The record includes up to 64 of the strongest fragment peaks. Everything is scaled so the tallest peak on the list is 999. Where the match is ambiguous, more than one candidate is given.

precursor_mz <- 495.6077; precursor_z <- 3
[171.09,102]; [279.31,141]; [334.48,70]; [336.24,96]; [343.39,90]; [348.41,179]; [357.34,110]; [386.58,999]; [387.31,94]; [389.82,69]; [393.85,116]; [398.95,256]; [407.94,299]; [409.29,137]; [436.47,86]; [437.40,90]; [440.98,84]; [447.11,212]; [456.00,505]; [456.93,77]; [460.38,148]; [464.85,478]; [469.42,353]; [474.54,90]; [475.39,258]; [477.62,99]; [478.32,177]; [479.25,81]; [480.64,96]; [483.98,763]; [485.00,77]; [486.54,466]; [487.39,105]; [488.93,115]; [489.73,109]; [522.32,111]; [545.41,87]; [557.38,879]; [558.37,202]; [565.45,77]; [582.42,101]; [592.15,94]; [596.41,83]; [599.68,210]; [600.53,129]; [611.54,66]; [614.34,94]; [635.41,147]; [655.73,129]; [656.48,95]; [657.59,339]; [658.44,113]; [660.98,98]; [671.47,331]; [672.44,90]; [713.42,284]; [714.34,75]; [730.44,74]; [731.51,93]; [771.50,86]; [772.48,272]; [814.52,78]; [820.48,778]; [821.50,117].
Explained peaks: 460.38: y4 | 557.38: y5 | 671.47: y6 | 336.24: y6++ | 772.48: y7 | 386.58: y7++ | 436.47: y8++ | 486.54: y9++ | 614.34: b5 | 713.42: b6 | 357.34: b6++ | 814.52: b7 | 407.94: b7++ | 464.85: b8++ | 348.41: b6-H2O++ | 456.00: b8-H2O++ | 611.54: b11-H2O++ | 558.37: y5 13C | 672.44: y6 13C | 714.34: b6 13C
Suggested sequence: FHDLTVTNPITVK (confidence 0.99)
Mods: none
Molecular formula: C68H109N17O20
Calculated mass: 1483.8035 Da
Precursor mass error: -1.5 ppm
Intensity explained: 46%
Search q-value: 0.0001
Neutral mass: 1483.801 Da
Order not fixed by the main ion series: F1-L4, I10-K13

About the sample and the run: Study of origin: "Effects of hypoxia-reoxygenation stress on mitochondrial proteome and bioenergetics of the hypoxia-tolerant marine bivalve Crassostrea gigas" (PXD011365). The sample was taken from Magallana gigas. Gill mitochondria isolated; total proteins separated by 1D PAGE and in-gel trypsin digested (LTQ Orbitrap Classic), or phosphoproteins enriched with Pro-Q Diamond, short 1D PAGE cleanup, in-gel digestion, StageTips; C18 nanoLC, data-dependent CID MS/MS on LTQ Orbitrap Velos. Experimental condition: material: gill mitochondria; extract: phosphoprotein-enriched mitochondrial proteins. The proteins underwent trypsin digestion. The fragment scans are low resolution (about ±0.5 m/z).